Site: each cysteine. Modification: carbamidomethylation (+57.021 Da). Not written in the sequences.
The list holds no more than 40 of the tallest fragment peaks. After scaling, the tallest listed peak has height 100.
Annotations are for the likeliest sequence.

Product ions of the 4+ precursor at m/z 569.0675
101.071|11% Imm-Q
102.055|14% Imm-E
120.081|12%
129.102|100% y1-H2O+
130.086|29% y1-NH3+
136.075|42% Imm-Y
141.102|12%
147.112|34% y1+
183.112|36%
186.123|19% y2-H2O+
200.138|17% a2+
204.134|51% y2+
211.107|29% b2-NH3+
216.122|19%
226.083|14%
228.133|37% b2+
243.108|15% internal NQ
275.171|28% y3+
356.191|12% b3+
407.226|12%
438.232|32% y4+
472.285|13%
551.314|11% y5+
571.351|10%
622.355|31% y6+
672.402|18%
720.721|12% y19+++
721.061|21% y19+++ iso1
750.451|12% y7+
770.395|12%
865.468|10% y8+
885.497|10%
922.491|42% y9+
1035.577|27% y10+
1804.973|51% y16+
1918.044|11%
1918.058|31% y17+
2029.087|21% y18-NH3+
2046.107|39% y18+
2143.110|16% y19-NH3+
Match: LNQILRIEEELGDKAIYAGK (99%)
Modifications: none; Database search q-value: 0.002; Precursor neutral mass: 2272.241 Da; Residues whose order the peaks leave open: L5-E10

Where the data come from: Species of origin: Saccharomycopsis capsularis. Digest: trypsin. The measurements were made on Q Exactive. Fragment peaks have been charge-reduced to 1+ wherever their charge could be determined.